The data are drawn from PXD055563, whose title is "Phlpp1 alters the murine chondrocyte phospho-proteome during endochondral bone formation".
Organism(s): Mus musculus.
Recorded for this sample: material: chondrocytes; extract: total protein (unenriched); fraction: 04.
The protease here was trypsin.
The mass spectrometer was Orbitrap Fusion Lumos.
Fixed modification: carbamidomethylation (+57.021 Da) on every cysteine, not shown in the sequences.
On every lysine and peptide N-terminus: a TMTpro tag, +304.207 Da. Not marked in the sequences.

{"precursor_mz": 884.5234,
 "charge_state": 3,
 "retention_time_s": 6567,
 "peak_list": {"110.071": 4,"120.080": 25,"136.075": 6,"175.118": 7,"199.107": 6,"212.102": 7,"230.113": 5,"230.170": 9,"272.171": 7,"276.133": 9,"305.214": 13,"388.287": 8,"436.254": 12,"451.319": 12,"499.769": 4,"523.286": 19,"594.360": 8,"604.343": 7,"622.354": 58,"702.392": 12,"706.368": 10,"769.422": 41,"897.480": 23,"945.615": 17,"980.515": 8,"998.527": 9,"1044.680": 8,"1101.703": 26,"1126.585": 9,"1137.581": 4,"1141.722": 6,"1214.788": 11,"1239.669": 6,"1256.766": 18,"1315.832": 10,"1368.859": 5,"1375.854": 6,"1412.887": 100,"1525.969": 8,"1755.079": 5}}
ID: MSVFQTQLPTLGVGALKPR - confident
PTMs: only the fixed ones
Theoretical neutral mass: 2650.5490 Da
Precursor error: -0.2 ppm
Share of listed intensity explained: 82%
Species: Mus musculus
Precursor neutral mass: 2650.548 Da
Fragment assignments: 175.12 (y1) | 272.17 (y2) | 945.62 (y6) | 1044.68 (y7) | 1101.70 (y8) | 1214.79 (y9) | 1315.83 (y10) | 1412.89 (y11) | 1525.97 (y12) | 1755.08 (y14) | 436.25 (b1) | 523.29 (b2) | 622.35 (b3) | 769.42 (b4) | 897.48 (b5) | 998.53 (b6) | 1126.59 (b7) | 1239.67 (b8) | 604.34 (b3-H2O) | 980.52 (b6-H2O) | 594.36 (a3) | 199.11 (int PT) | 212.10 (int QT-H2O) | 230.11 (int QT) | 276.13 (int FQ) | 120.08 (imm. F) | 305.21 (tag ion)